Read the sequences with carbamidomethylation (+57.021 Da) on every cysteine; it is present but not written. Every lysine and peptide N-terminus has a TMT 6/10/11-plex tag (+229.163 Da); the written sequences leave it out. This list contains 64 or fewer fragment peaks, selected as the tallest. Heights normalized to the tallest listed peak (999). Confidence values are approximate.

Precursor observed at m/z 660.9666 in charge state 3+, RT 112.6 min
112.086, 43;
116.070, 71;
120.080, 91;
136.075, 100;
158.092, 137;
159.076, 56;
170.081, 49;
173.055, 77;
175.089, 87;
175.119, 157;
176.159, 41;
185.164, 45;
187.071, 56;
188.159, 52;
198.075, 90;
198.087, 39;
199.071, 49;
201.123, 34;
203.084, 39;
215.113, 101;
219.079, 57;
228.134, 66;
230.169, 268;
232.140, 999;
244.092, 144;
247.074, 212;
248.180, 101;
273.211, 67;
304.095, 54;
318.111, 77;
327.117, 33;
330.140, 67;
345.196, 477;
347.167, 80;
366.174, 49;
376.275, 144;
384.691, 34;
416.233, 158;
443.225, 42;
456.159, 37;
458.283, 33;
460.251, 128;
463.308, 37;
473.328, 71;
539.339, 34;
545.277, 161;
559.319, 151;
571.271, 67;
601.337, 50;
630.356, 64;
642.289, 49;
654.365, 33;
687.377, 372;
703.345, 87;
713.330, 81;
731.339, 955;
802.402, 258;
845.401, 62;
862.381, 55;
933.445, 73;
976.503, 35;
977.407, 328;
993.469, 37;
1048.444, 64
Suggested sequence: DAEDAMDAMDGAVLDGR (prob. 99%)
Modifications: only the fixed ones
Formula: C76[13C]4H130N21[15N]O32S2
Calculated monoisotopic mass: 1979.8767 Da
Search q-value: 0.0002
Taxon: Homo sapiens
Precursor neutral mass: 1979.878 Da
Residues the ladder does not order: D4-A5
Fragment ions: 232.140: y2; 731.339: b5; 345.196: b1; 687.377: y7; 977.407: b7; 230.169: whole tag; 802.402: y8; 247.074: int. MD; 545.277: b3; 416.233: b2; 175.119: y1; 559.319: y5; 244.092: int. DGA; 158.092: y1-NH3; 460.251: y4; 215.113: y2-NH3; 703.345: a5; 175.089: int. AM-CO; 713.330: b5-H2O; 347.167: y3; 173.055: int. DG; 318.111: int. DAM; 933.445: y9; 330.140: y3-NH3; 228.134: int. GAV; 630.356: y6; 1048.444: b8; 219.079: int. MD-CO; 187.071: int. DA; 159.076: int. DA-CO; 862.381: b6; 304.095: int. MDG; 642.289: b4-H2O; 112.086: immonium R-NH3; 443.225: y4-NH3; 203.084: int. AM

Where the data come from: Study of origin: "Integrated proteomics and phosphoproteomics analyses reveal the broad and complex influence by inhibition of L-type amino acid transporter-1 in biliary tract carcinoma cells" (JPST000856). The sample material stems from Homo sapiens. Experimental condition: strain: KKU-213; material: biliary tract cancer cells; extract: whole proteome. The digestion used trypsin. MS/MS acquired on Q Exactive.